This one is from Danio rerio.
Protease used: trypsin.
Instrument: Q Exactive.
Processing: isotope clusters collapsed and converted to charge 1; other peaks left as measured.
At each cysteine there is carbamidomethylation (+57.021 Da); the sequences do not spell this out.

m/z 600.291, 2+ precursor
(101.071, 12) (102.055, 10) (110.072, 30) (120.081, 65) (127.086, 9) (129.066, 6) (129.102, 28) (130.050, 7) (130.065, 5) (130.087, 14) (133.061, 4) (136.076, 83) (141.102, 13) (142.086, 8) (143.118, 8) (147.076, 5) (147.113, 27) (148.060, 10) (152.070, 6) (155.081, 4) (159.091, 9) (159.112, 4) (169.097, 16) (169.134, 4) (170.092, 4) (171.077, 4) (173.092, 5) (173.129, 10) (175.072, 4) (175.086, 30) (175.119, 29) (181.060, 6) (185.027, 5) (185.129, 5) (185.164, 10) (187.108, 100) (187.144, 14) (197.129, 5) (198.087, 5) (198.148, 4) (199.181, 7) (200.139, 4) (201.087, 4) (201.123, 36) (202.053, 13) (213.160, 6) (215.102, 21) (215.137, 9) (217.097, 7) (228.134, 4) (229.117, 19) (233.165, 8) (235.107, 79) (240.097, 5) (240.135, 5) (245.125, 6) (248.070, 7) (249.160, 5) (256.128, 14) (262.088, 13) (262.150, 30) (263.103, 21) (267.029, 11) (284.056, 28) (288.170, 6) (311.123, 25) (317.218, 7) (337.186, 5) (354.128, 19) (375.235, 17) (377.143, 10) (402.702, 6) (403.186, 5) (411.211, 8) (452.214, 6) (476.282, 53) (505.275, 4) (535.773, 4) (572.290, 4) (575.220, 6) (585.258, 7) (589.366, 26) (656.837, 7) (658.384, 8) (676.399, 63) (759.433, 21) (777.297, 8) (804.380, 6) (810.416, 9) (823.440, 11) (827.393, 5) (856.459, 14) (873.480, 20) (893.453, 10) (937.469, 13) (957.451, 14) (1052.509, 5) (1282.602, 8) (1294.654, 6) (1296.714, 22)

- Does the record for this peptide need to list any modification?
  Yes, record oxidation on M4.

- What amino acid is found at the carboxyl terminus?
  R = arginine.

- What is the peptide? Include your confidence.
  - DFNM[Oxidation]SLTISR, probability 0.99

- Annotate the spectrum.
  120.081 imm(F), 175.119 y(1), 235.107 a(2), 245.125 y(2)-NH3, 262.150 y(2), 263.103 b(2), 375.235 y(3), 377.143 b(3), 476.282 y(4), 589.366 y(5), 658.384 y(6)-H2O, 676.399 y(6), 759.433 y(7)-CH4SO, 823.440 y(7), 873.480 y(8)-CH4SO, 937.469 y(8)